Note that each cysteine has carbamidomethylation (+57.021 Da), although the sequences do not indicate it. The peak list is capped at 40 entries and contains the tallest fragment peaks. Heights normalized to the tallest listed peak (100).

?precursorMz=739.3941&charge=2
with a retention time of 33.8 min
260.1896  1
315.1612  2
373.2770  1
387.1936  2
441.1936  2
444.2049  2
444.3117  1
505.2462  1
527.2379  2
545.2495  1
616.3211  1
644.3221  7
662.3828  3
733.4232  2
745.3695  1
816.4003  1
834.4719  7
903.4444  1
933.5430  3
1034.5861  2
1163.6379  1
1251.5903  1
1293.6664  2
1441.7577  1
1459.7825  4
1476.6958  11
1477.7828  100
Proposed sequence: GKEETVTASMAILK 0.99
Chemical formula: C63H112N16O22S
Calculated mass: 1476.7858 Da
Mass error: -8.2 ppm
Cleavages seen: 9 of 13
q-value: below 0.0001
Residues the ladder does not order: G1-E3, I12-K14
Fragment annotation: 315.1612 = b3 | 373.2770 = y3 | 444.2049 = b4 | 444.3117 = y4 | 527.2379 = b5-H2O | 545.2495 = b5 | 644.3221 = b6 | 662.3828 = y6 | 733.4232 = y7 | 745.3695 = b7 | 816.4003 = b8 | 834.4719 = y8 | 903.4444 = b9 | 933.5430 = y9 | 1034.5861 = y10 | 1163.6379 = y11 | 1477.7828 = precursor

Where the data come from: Enzymatic digestion was performed using trypsin.